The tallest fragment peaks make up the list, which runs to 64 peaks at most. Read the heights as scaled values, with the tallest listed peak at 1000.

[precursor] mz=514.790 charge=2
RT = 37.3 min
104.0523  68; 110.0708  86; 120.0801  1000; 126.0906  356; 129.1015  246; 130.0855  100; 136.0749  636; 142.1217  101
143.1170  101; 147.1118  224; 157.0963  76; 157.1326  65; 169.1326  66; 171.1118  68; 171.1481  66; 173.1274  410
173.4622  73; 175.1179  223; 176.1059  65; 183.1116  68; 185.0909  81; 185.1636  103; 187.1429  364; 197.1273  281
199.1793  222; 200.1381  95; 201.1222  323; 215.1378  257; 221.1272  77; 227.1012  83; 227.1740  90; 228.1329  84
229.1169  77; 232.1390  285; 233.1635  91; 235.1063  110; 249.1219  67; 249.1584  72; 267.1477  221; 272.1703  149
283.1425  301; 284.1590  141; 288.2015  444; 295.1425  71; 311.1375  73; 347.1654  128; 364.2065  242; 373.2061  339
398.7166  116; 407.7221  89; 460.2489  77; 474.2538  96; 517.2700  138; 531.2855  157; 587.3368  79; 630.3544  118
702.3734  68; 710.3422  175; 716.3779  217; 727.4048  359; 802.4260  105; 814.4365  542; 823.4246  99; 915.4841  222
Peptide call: ITSPLNDLR
How sure: very high, 99%
PTMs: none
Intensity explained: 30%
Bond coverage: 7 of 8
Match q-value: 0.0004
Observed mass: 1027.565 Da
Order taken from the database: N6-D7
Peak assignments: 175.1179 (y1); 187.1429 (a2); 197.1273 (b2-18); 215.1378 (b2); 284.1590 (b3-18); 288.2015 (y2); 364.2065 (y6^2); 398.7166 (y7-18^2); 407.7221 (y7^2); 517.2700 (y4); 630.3544 (y5); 727.4048 (y6); 814.4365 (y7); 915.4841 (y8)

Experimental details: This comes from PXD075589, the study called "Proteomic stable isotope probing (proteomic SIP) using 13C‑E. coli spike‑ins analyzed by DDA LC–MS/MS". Sample details: organism: mouse gut microbiome with Escherichia coli spike-in; material: feces peptides spiked with E. coli peptides; treatment: 13C-labeled E. coli peptide spike-in; dose: 50 atom% 13C. enzyme=trypsin. The spectra come from Orbitrap Fusion, and fragmentation was by HCD.